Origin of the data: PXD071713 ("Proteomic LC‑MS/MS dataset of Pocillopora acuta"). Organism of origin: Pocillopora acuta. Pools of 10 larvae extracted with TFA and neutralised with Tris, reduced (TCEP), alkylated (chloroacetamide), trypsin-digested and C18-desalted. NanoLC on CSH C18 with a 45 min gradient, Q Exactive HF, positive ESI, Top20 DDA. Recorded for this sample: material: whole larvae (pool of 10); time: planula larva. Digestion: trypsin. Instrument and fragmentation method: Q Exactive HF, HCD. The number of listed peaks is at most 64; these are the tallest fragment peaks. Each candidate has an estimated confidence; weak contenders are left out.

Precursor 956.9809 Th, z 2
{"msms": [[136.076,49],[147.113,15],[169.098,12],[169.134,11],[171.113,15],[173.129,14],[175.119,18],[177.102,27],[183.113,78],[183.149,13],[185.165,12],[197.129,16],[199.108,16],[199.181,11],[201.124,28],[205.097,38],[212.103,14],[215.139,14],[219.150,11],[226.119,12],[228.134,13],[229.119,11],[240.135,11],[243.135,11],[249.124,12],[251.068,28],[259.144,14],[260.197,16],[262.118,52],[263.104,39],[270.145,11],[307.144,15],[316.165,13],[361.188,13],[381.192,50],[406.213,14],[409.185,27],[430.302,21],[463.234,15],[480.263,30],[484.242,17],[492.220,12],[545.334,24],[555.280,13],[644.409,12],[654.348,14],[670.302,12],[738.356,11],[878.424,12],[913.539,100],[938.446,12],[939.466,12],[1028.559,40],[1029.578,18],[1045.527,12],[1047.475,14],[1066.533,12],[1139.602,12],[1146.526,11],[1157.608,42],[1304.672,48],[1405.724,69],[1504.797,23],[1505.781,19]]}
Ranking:
#1 GFGFVTFEDPTAVDAVLK [90%]
Modifications: none | Formula: C90H133N19O27 | Calculated mass: 1911.9618 Da | Mass error: -7.6 ppm | Intensity explained: 59% | Neutral mass: 1911.947 Da | Stretches of unproven order: G1-F2, P10-A12, A15-V16
Fragment annotation: 147.113 = y1, 260.197 = y2, 430.302 = y4, 545.334 = y5, 644.409 = y6, 913.539 = y9, 1028.559 = y10, 1157.608 = y11, 1304.672 = y12, 1405.724 = y13, 1504.797 = y14, 205.097 = b2, 262.118 = b3, 409.185 = b4, 1139.602 = y11-H2O, 738.356 = b7-H2O, 177.102 = a2, 381.192 = a4, 171.113 = int AV, 173.129 = int VT-CO, 183.113 = int VT-H2O, 199.108 = int PT, 201.124 = int VT, 249.124 = int TF, 270.145 = int PTA, 484.242 = int PTAVD, 555.280 = int PTAVDA